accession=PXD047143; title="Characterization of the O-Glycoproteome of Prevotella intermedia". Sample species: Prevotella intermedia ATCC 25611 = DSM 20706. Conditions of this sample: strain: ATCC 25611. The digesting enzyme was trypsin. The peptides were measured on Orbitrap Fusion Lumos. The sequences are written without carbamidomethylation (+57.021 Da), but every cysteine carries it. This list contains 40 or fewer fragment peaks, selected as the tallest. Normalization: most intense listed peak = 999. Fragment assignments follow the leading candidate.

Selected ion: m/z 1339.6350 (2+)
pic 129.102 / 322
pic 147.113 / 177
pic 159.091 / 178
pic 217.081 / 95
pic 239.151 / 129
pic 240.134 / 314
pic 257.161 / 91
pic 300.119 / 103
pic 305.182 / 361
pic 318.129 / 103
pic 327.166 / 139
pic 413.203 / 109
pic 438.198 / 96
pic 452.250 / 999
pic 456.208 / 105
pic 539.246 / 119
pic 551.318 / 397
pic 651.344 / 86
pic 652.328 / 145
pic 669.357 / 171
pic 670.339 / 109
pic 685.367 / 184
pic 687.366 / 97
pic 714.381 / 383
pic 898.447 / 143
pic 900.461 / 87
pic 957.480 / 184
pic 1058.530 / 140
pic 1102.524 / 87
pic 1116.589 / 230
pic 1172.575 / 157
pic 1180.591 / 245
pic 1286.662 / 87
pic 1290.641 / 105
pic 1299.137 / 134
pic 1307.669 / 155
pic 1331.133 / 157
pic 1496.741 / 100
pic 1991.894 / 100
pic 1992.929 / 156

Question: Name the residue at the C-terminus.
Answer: It is lysine (K).

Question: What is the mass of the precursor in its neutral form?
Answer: It is 2677.255 Da, since (m/z − 1.00728) × 2 gives that value.

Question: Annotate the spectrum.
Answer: {"y1": 147.113, "y3": 305.182, "y4": 452.250, "y5": 551.318, "y6": 714.381, "y7": 900.461, "y8": 957.480, "y9": 1058.530, "y10": 1172.575, "b2": 257.161, "b6": 687.366, "y1-H2O": 129.102, "b2-H2O": 239.151, "b2-NH3": 240.134, "b3-NH3": 327.166, "b4-NH3": 456.208, "b6-H2O": 669.357, "b6-NH3": 670.339, "parent-NH3++": 1331.133, "internal SE": 217.081, "internal SET-H2O": 300.119, "internal SET": 318.129, "Imm-W": 159.091}

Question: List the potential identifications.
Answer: QKSETISTQDM(ox)QLNTGWYVFGTK
Assignment confidence: 99%

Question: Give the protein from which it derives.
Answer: Phosphonate ABC transporter phosphate-binding periplasmic component (CTI18_05415, A0A1P8JM30), residues 195 to 217 (shared; other genes: 5).

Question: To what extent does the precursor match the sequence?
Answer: The m/z calculates to 1339.6420, so the error is -5.2 ppm.